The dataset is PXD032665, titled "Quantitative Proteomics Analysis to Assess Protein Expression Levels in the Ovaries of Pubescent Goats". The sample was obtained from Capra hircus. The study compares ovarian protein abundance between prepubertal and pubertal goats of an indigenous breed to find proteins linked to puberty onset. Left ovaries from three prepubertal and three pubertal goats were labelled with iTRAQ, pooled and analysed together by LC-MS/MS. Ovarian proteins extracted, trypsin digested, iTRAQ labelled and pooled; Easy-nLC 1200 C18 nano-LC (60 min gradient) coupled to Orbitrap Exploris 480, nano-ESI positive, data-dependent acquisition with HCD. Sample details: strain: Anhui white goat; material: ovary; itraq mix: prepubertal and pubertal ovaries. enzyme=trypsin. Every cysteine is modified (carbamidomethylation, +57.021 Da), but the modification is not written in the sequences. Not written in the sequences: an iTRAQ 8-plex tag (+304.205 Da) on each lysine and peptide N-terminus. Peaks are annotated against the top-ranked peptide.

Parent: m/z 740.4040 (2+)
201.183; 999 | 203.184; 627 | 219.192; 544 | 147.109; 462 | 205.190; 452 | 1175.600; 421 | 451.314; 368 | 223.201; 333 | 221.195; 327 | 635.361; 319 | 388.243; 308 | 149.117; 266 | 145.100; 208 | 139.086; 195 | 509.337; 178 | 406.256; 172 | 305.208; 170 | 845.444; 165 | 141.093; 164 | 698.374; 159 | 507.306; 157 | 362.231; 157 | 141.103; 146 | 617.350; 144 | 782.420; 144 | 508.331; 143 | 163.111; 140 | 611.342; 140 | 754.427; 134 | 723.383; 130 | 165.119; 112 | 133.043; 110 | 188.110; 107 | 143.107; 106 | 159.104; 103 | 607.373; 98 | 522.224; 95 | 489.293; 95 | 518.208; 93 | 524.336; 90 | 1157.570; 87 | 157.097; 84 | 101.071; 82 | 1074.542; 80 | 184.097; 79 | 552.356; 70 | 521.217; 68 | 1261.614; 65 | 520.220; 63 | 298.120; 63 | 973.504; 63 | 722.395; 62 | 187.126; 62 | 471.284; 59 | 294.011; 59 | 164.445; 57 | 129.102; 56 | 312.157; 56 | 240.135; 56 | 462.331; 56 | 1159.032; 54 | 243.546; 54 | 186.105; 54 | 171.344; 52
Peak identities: 101.071 is Imm-Q, 133.043 is Imm-C(cam), 305.208 is intact tag, 406.256 is b1+, 451.314 is y1+, 489.293 is b2-H2O+, 507.306 is b2+, 607.373 is a3+, 611.342 is y2+, 617.350 is b3-H2O+, 635.361 is b3+, 698.374 is y3+, 754.427 is a4+, 782.420 is b4+, 845.444 is y4+, 973.504 is y5+, 1074.542 is y6+
Proposed sequence: TTQFSCK [99%]
Modifications: only the fixed ones
Molecular formula: C50[13C]14H106N16[15N]2O19S
Error: -5.3 ppm
Explained intensity: 24%
Precursor neutral mass: 1478.793 Da
Order not fixed by the main ion series: none